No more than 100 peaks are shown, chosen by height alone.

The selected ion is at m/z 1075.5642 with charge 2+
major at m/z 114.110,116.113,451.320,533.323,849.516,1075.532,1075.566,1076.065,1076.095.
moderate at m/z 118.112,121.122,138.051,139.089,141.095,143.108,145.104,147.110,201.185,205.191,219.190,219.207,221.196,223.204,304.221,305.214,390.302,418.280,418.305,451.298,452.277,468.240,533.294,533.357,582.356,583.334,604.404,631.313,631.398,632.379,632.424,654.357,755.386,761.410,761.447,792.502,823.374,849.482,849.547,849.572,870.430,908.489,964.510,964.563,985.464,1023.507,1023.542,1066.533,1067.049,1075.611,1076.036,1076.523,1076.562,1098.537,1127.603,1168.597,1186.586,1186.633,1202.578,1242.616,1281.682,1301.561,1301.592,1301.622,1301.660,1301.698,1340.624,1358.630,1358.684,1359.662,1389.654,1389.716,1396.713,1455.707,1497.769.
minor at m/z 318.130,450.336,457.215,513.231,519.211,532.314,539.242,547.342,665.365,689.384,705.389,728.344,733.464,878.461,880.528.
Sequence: (+304.21)-IDVEFDYDGPLMK(+304.21)
Match confidence: confident, 99%
PTMs: an iTRAQ 8-plex tag on the N-terminus and an iTRAQ 8-plex tag on K13
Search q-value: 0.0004
Species: Felis catus
Assignments: tag reporter = 114.110, tag reporter = 116.113, tag reporter = 118.112, tag reporter = 121.122, intact tag = 305.214, a1 = 390.302, b1 = 418.305, y1 = 451.320, b2 = 533.323, y2 = 582.356, a3 = 604.404, b4 = 761.447, y4 = 792.502, y5 = 849.516, b5 = 908.489, y6 = 964.563, b6 = 1023.542, precursor-NH3 2+ = 1067.049, precursor 2+ = 1075.566, precursor 2+ isotope = 1076.065, precursor 2+ 2nd isotope = 1076.562, y7 = 1127.603, b7-H2O = 1168.597, b7 = 1186.586, y8 = 1242.616, b8 = 1301.622, b9-H2O = 1340.624, b9 = 1358.630, y9 = 1389.716, b10 = 1455.707

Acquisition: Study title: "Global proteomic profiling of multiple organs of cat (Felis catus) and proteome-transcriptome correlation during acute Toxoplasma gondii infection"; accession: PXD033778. The origin of the sample is Felis catus. Conditions of this sample: time: 7 days post-infection. Protein cleavage by trypsin. MS used: TripleTOF 5600.